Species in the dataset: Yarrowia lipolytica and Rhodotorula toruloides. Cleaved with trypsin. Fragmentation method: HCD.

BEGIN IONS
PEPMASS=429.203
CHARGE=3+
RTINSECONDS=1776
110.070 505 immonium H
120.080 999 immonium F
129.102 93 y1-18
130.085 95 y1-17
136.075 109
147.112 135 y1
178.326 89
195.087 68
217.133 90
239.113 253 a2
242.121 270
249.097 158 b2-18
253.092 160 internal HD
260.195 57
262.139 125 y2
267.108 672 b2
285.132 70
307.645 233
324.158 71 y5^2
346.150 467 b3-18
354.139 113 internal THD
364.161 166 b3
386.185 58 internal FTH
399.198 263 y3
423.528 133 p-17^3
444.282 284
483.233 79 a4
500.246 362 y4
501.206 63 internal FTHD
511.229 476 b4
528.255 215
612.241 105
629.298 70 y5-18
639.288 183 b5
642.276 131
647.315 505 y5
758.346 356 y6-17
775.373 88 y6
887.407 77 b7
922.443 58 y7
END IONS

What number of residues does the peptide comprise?
10 amino acid residues.

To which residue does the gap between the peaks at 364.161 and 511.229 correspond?
Spacing 147.068 -> phenylalanine (F), residue mass 147.068.

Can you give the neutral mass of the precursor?
Computed: 1284.587 Da. Method: (m/z − 1.00728) × 3.

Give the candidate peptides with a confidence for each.
HEPFQFTHDK (prob. 0.99)

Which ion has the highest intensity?
At m/z 120.080 the ion is immonium F, which denotes the immonium ion of phenylalanine.

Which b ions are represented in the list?
b2, b3, b4, b5 and b7.

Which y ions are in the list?
y1, y2, y3, y4, y5, y6 and y7.